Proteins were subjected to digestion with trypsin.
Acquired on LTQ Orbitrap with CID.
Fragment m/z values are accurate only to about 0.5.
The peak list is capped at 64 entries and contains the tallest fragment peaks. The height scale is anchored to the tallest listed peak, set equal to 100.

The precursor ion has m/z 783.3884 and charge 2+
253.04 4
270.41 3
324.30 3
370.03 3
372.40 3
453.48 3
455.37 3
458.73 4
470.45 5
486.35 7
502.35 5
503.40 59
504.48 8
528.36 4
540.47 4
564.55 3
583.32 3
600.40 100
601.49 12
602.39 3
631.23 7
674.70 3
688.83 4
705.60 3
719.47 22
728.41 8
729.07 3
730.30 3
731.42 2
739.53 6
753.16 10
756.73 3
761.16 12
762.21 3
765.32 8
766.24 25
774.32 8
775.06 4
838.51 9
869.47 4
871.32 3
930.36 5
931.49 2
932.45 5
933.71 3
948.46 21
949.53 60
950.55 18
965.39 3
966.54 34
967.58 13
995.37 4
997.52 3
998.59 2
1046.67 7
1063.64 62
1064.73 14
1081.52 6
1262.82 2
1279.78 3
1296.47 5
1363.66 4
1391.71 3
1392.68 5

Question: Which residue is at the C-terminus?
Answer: Arginine, symbol R.

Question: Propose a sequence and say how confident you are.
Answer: {"LRNTDQGYDNTLR": 0.99}

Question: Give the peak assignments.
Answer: 486.35 = y4-NH3, 503.40 = y4, 504.48 = y4 isotope, 583.32 = b5-NH3, 600.40 = b5, 601.49 = b5 isotope, 728.41 = b6, 838.51 = y7, 948.46 = b8, 949.53 = y8-NH3, 950.55 = y8-NH3 isotope, 966.54 = y8, 967.58 = y8 isotope, 1063.64 = b9, 1064.73 = b9 isotope, 1081.52 = y9, 1391.71 = b12

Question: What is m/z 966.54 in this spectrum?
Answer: The signal at m/z 966.54 corresponds to y8, namely the last 8 residues (QGYDNTLR), charge 1+.

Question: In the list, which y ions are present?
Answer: y4, y7, y8 and y9.

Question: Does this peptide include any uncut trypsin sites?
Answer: 1 altogether: after R2.